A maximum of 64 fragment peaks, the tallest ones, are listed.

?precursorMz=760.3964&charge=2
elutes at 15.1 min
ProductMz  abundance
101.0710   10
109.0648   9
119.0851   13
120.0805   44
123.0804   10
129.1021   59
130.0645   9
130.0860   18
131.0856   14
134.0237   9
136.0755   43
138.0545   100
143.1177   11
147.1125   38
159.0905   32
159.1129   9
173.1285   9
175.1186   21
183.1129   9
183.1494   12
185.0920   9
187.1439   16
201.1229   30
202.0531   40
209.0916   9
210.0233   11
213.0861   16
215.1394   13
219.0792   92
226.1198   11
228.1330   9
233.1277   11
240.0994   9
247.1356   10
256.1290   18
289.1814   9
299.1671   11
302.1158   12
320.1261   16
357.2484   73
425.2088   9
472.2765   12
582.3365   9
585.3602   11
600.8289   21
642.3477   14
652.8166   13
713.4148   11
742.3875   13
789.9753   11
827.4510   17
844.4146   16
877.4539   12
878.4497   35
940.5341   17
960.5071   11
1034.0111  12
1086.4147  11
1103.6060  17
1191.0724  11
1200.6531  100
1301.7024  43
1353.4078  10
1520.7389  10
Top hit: AM[+15.9949]TPYLNQIDPIK (prob. 0.99)
Molecular formula: C68H110N16O21S | Precursor mass error: +2.0 ppm | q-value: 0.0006 | Protein: Centrosomal protein 224 (mtaA, Q1ZXQ8) | Residues: 467-479 | Stretches of unproven order: A1-M2, P11-I12
Explained peaks:
1200.6531,y10
219.0792,b2
357.2484,y3
129.1021,y1-H2O
136.0755,Imm-Y
1301.7024,y11
147.1125,y1
600.8289,y10++
256.1290,b3-CH4SO
130.0860,y1-NH3
940.5341,y8
827.4510,y7
1103.6060,y9
213.0861,internal DP
320.1261,b3
642.3477,y11-H2O++
302.1158,b3-H2O
472.2765,y4
585.3602,y5
713.4148,y6
101.0710,Imm-Q
185.0920,internal DP-CO
228.1330,internal LN

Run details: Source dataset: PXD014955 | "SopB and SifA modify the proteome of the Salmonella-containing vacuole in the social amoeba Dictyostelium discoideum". Species in the dataset: Dictyostelium discoideum and Salmonella enterica subsp. enterica serovar Typhimurium str. 14028S. Experimental condition: fraction: gel slice 2. Peptides were produced with trypsin as the protease. MS instrument: Q Exactive | fragmentation: HCD.